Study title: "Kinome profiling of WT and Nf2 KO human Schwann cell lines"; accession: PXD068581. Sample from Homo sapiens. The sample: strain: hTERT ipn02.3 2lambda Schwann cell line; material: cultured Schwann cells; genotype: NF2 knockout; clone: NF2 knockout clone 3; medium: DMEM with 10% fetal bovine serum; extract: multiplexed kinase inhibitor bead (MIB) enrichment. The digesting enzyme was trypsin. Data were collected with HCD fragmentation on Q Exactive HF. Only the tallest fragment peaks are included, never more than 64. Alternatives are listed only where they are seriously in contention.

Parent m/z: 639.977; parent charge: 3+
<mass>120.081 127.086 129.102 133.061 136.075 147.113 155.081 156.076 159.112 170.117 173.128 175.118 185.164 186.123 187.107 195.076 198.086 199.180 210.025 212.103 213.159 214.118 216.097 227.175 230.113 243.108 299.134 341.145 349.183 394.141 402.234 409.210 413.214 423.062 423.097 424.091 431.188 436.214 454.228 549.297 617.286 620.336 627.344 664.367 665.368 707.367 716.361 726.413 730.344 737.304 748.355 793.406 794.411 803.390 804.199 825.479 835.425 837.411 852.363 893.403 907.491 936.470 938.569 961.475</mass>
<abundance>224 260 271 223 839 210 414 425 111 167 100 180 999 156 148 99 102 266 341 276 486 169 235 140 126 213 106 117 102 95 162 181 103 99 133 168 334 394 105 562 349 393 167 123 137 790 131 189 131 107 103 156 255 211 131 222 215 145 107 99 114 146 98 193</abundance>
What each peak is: 136.075: Imm-Y; 175.118: y1; 185.164: a2; 213.159: b2; 349.183: y3; 409.210: y8-H2O^2; 436.214: y4; 549.297: y5; 620.336: y6; 707.367: y7; 730.344: b7-H2O; 748.355: b7; 835.425: y8; 893.403: b8-H2O; 936.470: y9
Proposed sequence: LVTEM[+15.9949]GTYATQSALSSSR [very strong]
Modifications: oxidation on M5
Calculated monoisotopic mass: 1916.9150 Da
From protein: Coatomer subunit beta (COPB1, P53618)
Protein positions: 514-531
Organism: Homo sapiens
Observed mass: 1916.909 Da
Stretches of unproven order: L1-V2, T3-T7, Y8-A9